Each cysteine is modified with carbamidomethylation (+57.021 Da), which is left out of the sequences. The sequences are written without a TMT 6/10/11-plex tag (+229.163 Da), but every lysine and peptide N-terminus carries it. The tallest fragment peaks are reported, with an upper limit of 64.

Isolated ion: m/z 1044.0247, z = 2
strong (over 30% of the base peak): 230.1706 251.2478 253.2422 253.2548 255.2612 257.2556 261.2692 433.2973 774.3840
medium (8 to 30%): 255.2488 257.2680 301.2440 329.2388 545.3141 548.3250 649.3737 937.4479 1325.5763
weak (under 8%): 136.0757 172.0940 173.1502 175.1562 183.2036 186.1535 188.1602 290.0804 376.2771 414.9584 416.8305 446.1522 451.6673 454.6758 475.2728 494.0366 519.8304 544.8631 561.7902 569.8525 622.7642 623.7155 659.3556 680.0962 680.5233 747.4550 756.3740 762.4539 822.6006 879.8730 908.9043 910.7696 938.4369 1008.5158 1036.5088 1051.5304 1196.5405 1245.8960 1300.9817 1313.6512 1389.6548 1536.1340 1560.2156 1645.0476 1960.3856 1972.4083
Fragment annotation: [(376.28, "y1 +K"), (433.30, "y2 +G"), (548.33, "y3 +N[+0.9840]"), (649.37, "y4 +T"), (762.45, "y5 +I"), (1051.53, "y7 +CE"), (1313.65, "y9 +YV"), (329.24, "b1 +V"), (545.31, "b3 +TD"), (659.36, "b5 +GG"), (774.38, "b6 +D"), (937.45, "b7 +Y"), (1036.51, "b8 +V"), (1196.54, "b9 +C"), (1325.58, "b10 +E"), (756.37, "b6-H2O"), (301.24, "a1"), (1008.52, "a8"), (136.08, "immonium Y"), (230.17, "intact tag")]
Ranked matches:
1. VTDGGDYVCEITN[+0.9840]GK - confident, 99%
Chemical formula: C83[13C]8H145N19[15N]2O32S
Cleavages seen: 12 of 14
Protein match: Obscurin-RhoGEF (MGAL_10B050380, A0A8B6D3Z8)
Precursor neutral mass: 2086.035 Da

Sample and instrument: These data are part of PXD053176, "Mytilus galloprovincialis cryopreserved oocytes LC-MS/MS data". organism=Mytilus galloprovincialis. Enzymatic digestion was performed using trypsin. Note that the instrument was LTQ Orbitrap Elite.